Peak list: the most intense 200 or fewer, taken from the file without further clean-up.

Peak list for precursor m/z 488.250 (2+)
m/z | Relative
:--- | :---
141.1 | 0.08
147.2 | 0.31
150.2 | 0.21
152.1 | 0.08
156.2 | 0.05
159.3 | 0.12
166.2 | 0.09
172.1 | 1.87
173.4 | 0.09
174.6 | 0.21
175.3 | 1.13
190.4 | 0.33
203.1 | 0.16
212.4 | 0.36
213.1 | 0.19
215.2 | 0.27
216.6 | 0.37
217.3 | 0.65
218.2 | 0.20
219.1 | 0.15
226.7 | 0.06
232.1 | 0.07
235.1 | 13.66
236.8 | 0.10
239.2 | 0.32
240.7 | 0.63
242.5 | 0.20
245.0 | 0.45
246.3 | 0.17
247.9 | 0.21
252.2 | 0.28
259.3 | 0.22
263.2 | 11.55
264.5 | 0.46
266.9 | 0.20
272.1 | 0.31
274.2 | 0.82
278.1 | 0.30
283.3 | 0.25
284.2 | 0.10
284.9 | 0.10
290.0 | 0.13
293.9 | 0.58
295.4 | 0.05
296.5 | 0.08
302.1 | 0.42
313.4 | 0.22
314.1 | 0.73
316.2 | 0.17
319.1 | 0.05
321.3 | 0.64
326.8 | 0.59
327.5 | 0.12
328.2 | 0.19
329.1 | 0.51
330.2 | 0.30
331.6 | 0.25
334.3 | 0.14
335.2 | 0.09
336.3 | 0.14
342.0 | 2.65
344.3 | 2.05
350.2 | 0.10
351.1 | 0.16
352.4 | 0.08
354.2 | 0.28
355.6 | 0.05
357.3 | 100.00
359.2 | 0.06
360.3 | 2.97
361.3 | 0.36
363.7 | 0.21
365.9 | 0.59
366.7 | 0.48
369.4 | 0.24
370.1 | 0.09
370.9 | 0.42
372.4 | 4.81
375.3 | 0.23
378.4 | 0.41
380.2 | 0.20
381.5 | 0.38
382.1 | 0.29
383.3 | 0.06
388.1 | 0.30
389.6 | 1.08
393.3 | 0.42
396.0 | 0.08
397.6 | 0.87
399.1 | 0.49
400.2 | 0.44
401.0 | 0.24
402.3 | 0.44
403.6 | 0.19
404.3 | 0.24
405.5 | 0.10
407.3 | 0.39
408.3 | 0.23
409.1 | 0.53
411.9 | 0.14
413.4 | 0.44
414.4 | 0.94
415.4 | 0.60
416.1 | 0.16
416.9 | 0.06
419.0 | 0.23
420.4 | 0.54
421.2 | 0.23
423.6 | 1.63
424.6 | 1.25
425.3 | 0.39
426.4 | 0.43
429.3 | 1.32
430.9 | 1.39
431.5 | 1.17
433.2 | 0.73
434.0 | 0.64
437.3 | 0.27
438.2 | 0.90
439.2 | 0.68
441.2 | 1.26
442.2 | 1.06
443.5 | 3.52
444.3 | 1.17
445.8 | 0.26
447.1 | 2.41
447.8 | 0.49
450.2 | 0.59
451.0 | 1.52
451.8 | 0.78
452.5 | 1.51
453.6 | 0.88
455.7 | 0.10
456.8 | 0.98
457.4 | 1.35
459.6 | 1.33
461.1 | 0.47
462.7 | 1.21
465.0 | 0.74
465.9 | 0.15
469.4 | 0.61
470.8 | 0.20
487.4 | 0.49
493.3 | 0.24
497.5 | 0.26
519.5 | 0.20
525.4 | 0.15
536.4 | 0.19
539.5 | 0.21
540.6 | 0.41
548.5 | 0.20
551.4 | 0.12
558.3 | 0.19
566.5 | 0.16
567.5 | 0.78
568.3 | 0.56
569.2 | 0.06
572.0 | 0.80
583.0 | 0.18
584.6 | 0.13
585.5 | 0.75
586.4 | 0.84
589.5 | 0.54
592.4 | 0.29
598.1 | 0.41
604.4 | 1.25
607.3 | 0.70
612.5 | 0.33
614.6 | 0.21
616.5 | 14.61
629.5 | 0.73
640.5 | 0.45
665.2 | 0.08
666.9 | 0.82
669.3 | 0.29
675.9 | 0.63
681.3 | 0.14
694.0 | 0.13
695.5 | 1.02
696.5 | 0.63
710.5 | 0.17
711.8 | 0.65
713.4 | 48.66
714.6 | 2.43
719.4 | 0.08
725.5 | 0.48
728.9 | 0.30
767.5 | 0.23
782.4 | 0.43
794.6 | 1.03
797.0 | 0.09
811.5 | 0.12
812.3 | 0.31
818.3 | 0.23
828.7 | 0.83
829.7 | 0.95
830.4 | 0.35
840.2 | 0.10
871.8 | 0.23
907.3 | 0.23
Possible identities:
* M[Oxidation]DPALSAVR | 95%
Molecular formula: C40H70N12O14S
Theoretical neutral mass: 974.4855 Da
Backbone bonds with an ion: 2 of 8
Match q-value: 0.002
Observed mass: 974.485 Da
Residues the ladder does not order: M1-D2, A4-R9
Fragment matches: 616.5 y6+, 713.4 y7+, 357.3 y7++, 263.2 b2+, 360.3 b3+, 342.0 b3-H2O+, 235.1 a2+, 361.3 b3+ isotope, 714.6 y7+ isotope

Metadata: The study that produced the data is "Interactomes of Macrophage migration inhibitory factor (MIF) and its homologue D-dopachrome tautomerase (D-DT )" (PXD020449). Sample from Mus musculus. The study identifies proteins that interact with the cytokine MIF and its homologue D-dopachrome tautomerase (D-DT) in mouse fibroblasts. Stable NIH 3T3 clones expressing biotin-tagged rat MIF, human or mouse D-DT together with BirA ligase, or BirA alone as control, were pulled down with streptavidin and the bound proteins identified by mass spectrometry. Sample conditions: strain: NIH 3T3; material: fibroblast cell lysate; extract: streptavidin pull-down of biotinylated proteins, SDS-PAGE gel slices. Enzymatic digestion was performed using trypsin. Low-resolution MS/MS; allow 0.5 m/z on fragment masses.